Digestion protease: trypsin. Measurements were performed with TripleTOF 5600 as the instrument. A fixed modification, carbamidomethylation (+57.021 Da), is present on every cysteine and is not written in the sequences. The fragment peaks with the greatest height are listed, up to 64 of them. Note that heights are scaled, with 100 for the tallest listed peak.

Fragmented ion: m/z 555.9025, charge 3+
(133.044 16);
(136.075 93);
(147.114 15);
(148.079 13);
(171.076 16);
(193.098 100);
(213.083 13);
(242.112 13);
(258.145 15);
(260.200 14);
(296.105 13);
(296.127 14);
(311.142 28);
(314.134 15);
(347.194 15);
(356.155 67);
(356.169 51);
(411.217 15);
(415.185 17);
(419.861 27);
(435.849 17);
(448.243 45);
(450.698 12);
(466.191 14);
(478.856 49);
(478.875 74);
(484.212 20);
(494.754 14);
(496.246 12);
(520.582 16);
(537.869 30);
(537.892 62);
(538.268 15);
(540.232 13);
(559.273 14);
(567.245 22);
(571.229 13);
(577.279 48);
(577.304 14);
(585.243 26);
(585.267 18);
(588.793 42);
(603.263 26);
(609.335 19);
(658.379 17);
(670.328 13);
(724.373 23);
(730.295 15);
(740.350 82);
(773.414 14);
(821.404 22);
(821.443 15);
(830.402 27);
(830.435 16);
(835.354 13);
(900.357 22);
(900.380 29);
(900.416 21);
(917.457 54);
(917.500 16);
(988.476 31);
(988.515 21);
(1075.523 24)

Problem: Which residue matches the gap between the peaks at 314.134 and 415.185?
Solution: With a residue mass of 101.048, threonine (T) matches the gap of 101.051.

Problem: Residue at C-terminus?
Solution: Lysine, K.

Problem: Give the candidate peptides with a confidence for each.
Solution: TPDTSTYCYETAEK, 99%

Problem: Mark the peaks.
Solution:
- 136.075: immonium Y
- 740.350: y6
- 577.279: y5
- 448.243: y4
- 900.380: y7
- 603.263: b6
- 484.212: b5-H2O
- 415.185: b4
- 133.044: immonium C(cam)
- 147.114: y1
- 258.145: y2-H2O
- 314.134: b3
- 347.194: y3
- 559.273: y5-H2O
- 296.127: b3-H2O
- 450.698: y7 2+

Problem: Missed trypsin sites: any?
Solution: Zero.

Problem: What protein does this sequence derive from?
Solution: Microtubule-associated protein 1B (MAP1B, P46821), residues 2034 to 2047.